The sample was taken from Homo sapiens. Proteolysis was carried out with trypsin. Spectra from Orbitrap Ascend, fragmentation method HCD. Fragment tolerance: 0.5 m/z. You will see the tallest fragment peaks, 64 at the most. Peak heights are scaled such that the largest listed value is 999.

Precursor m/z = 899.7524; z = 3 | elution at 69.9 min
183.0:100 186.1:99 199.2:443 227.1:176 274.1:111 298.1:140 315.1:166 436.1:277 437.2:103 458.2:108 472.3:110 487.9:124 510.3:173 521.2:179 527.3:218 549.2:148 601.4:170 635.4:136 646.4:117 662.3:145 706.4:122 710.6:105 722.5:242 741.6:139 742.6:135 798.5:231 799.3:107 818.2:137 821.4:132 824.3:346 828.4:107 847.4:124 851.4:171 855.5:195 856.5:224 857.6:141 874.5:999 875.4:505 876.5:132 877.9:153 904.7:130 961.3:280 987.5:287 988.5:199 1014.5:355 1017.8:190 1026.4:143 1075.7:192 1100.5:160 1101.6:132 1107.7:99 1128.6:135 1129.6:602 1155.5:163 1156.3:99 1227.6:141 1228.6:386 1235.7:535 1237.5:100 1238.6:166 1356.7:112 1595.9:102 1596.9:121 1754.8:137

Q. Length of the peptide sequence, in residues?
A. Number of residues: 22.

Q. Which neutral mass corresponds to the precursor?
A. 2696.235 Da, calculated as (m/z − 1.00728) × 3.

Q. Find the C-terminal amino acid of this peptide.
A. Arginine, written R.

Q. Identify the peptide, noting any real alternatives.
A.
1. GQELAFPLSPDWQVDYESYTWR[+10.0083] | 99%

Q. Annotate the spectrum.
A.
- y8, 1129.6
- y9, 1228.6
- y7, 1014.5
- y5, 722.5
- b8, 856.5
- y6, 851.4
- b3, 315.1
- y17(2+), 1100.5
- y13(2+), 877.9
- y16(2+), 1026.4
- b8 iso1, 857.6
- y13, 1754.8
- y4, 635.4
- b6, 646.4
- y10, 1356.7
- y3, 472.3
- b2, 186.1

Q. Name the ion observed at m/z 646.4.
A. m/z 646.4 represents b6, namely the first 6 residues (GQELAF), charge 1+.